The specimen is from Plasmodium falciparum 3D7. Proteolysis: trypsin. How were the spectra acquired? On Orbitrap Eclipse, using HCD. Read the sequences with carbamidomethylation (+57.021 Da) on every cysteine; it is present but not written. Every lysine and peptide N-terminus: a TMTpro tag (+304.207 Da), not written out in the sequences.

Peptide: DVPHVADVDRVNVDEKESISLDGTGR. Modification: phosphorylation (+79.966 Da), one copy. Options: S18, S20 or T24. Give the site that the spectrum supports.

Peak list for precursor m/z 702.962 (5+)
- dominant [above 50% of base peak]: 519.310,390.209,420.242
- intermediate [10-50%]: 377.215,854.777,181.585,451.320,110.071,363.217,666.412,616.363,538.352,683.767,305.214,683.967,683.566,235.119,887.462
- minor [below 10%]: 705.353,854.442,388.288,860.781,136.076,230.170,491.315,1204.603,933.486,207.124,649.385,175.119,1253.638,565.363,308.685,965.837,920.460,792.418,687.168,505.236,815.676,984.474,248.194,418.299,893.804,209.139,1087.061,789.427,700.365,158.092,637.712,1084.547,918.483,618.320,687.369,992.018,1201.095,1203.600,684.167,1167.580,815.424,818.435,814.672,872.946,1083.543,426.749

The site is S18, that is, DVPHVADVDRVNVDEKES(+79.97)ISLDGTGR. There is a fit between y(7) at 705.353 and y(8) at 818.435 and S18, and none between y(7) at 705.353 and y(8) at 818.435 and S20. The site that agrees with y(4) at 390.209, y(5) at 505.236 and y(7) at 705.353 is S18 and not T24.

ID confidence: 98%
Ions assigned:
110.07 imm(H)
158.09 y(1)-NH3
175.12 y(1)
207.12 int PH-CO
235.12 int PH
305.21 whole tag
377.22 b(4)(2+)
390.21 y(4)
420.24 b(1)
426.75 b(5)(2+)
491.32 a(2)
505.24 y(5)
519.31 b(2)
616.36 b(3)
618.32 y(6)
705.35 y(7)
789.43 y(12)-H3PO4(2+)
818.44 y(8)
887.46 y(9)-H3PO4
918.48 b(14)(2+)